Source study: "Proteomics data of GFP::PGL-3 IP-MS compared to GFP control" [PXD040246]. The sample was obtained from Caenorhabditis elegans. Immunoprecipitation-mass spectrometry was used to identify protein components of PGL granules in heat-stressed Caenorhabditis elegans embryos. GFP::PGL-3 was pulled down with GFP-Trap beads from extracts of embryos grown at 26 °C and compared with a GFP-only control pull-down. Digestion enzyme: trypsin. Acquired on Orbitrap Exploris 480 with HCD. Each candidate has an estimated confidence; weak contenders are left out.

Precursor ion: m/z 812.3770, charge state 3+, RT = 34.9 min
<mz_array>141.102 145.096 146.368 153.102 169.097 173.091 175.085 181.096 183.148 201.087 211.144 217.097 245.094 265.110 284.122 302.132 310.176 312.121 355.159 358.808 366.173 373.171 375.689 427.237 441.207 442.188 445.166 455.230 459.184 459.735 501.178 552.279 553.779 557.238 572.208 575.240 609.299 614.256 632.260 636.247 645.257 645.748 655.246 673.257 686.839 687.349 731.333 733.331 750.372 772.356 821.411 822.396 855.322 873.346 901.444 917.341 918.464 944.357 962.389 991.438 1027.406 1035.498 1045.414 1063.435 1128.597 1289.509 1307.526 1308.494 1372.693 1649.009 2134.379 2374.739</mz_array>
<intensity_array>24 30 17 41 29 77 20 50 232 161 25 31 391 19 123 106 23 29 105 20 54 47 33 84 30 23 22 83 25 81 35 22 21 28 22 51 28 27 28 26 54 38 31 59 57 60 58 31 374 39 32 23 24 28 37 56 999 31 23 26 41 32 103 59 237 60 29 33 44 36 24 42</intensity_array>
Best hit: AETAW[Oxidation]GSGDATPM[Oxidation]PLPAPTNQYK 85%; AETAW[Oxidation]GSGDATP[Oxidation]MPLPAPTNQYK 5%
Molecular formula: C106H159N27O37S; Theoretical neutral mass: 2434.1111 Da; From protein: Guanyl-specific ribonuclease pgl-1 (pgl-1, Q9TZQ3); Location: 626-648; Order not fixed by the main ion series: A1-E2, S7-A10, P12-M13, P14-L15, P18-T19, N20-Q21, Y22-K23
Fragment assignments (first sequence):
310.176 → y2+
552.279 → y4+
750.372 → y6+
375.689 → y6++
821.411 → y7+
918.464 → y8+
459.735 → y8++
1128.597 → y10+
1372.693 → y12+
686.839 → y12++
201.087 → b2+
302.132 → b3+
373.171 → b4+
575.240 → b5+
632.260 → b6+
962.389 → b10+
1063.435 → b11+
1307.526 → b13+
901.444 → y8-NH3+
284.122 → b3-H2O+
355.159 → b4-H2O+
557.238 → b5-H2O+
614.256 → b6-H2O+
873.346 → b9-H2O+
944.357 → b10-H2O+
1045.414 → b11-H2O+
1289.509 → b13-H2O+
173.091 → a2+
141.102 → PA-CO internal
169.097 → PA internal
183.148 → PL-CO internal
211.144 → PL internal
217.097 → PM[Oxidation]-CO internal
245.094 → PM[Oxidation] internal
441.207 → PTNQ internal
455.230 → PM[Oxidation]PL internal
609.299 → PAPTNQ internal